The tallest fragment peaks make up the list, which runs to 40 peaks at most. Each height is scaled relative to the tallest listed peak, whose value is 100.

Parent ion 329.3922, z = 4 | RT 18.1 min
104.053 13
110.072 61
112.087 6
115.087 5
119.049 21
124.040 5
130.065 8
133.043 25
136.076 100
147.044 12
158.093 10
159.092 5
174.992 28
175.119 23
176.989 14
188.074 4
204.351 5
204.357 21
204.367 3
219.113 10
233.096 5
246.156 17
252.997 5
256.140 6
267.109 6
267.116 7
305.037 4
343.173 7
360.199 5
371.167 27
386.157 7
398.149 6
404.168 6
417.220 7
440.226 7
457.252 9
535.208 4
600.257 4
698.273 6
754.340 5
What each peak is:
mz,ion
175.119,y1
246.156,y2
360.199,y3
457.252,y4
754.340,y6
698.273,b5
535.208,b8^2
158.093,y1-NH3
343.173,y3-NH3
440.226,y4-NH3
600.257,y5-NH3
267.116,a2
267.109,internal-EH
386.157,internal-EHH-H2O
398.149,internal-MEH
404.168,internal-EHH
104.053,imm M
110.072,imm H
112.087,imm R-NH3
133.043,imm C(cam)
136.076,imm Y
Best match: YMEHHC(cam)PNAR
Probability correct: 0.99
Other candidates: -
Monoisotopic mass: 1313.5394 Da; Error: +0.3 ppm; Matched intensity: 63%; Cleavages seen: 6 of 9; Protein: Zinc finger homeobox protein 4 (ZFHX4, Q86UP3); Protein positions: 95-104; Neutral mass: 1313.540 Da; Order not fixed by the main ion series: Y1-H4

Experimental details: The biological source of the sample is Homo sapiens. The sample: strain: U2OS; material: cells; method: Q Exactive HF; fraction: F1. The sample was digested using trypsin. Fragmented using HCD.